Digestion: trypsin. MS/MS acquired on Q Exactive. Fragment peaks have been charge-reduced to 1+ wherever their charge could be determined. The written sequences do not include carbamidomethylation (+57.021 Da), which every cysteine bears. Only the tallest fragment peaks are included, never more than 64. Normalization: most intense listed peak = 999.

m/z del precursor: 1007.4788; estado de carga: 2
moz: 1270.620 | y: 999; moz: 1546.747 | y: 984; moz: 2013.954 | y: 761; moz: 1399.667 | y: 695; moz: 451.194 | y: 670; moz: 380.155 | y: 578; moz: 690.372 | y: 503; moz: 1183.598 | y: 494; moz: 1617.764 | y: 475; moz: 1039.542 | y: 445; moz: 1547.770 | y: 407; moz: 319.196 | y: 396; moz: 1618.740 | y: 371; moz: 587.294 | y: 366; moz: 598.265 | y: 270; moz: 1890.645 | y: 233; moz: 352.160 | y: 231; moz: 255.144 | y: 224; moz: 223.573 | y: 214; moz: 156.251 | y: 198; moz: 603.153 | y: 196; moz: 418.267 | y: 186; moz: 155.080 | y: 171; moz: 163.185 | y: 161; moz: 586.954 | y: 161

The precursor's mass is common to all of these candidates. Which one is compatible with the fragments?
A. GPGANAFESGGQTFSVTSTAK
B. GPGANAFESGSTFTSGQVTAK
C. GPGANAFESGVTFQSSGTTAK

Candidate B. How many b and y ions match? 7 for A, 10 for B and 7 for C.

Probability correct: 0.99
Interpreted peaks:
- b2, 155.080
- y3, 319.196
- b5-NH3, 380.155
- y4, 418.267
- b6-NH3, 451.194
- b7-NH3, 598.265
- y7, 690.372
- y10, 1039.542
- y12, 1183.598
- y13, 1270.620
- y14, 1399.667
- y15, 1546.747
- y16, 1617.764
- prec, 2013.954